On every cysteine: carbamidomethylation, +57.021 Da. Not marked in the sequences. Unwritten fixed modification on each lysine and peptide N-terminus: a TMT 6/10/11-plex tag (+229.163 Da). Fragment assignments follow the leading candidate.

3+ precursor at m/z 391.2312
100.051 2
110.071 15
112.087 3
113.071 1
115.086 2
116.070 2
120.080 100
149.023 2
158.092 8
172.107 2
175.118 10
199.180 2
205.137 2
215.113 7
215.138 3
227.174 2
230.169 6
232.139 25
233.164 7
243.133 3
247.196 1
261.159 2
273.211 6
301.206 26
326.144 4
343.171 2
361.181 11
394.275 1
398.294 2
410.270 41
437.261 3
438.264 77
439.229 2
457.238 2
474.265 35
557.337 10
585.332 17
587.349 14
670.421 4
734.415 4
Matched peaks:
m/z 175.118: y1
m/z 232.139: y2
m/z 361.181: y3
m/z 474.265: y4
m/z 587.349: y5
m/z 734.415: y6
m/z 301.206: b1
m/z 438.264: b2
m/z 585.332: b3
m/z 158.092: y1-NH3
m/z 215.113: y2-NH3
m/z 343.171: y3-H2O
m/z 457.238: y4-NH3
m/z 273.211: a1
m/z 410.270: a2
m/z 557.337: a3
m/z 199.180: int(IL-CO)
m/z 215.138: int(LE-CO)
m/z 227.174: int(IL)
m/z 233.164: int(FI-CO)
m/z 243.133: int(LE)
m/z 261.159: int(FI)
m/z 110.071: Imm-H
m/z 112.087: Imm-R-NH3
m/z 120.080: Imm-F
m/z 230.169: tag ion
Proposed peptide: AHFILEGR
Probability correct: 0.99
Next best: none found
Formula: C51[13C]4H87N14[15N]O13 | Precursor error: +0.5 ppm | Explained intensity: 94%

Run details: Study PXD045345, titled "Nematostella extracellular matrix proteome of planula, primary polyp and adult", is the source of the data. Species: Nematostella vectensis. The protein sample was treated with trypsin for digestion. The instrument in this experiment was Q Exactive.